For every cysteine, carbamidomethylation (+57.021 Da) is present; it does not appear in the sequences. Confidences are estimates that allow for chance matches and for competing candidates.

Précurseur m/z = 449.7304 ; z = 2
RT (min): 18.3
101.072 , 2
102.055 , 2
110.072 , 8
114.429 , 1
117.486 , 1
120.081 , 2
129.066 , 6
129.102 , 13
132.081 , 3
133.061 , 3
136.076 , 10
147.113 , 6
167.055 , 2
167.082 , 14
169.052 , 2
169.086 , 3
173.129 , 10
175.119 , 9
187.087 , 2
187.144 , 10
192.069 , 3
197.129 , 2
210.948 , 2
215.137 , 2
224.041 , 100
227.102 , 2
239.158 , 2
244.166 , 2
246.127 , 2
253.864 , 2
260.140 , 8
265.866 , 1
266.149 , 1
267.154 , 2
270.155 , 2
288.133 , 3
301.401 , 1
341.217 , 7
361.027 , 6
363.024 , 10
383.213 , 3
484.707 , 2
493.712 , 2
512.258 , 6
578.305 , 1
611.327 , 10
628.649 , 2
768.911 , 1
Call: TWVEAHR
Conf.: 0.90
Close rivals: n/a
Elemental formula: C40H59N13O11; Calculated monoisotopic mass: 897.4457 Da; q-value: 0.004; From protein: Sulfite oxidase (Os08g0530400, Q6ZI98); Protein positions: 310-316; Taxon: Oryza sativa
Interpreted peaks: {"y1": 175.119, "y3": 383.213, "y4": 512.258, "y5": 611.327, "b2": 288.133, "a2": 260.140, "immonium E": 102.055, "immonium H": 110.072}

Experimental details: The biological source of the sample is Oryza sativa. Conditions of this sample: material: etiolated seedlings; treatment: ethylene; dose: 10 μL/L; time: 8 h ethylene, 2-day-old seedlings; extract: GFP-Trap immunoprecipitation. The proteins had been digested by trypsin. Acquisition instrument: Q Exactive.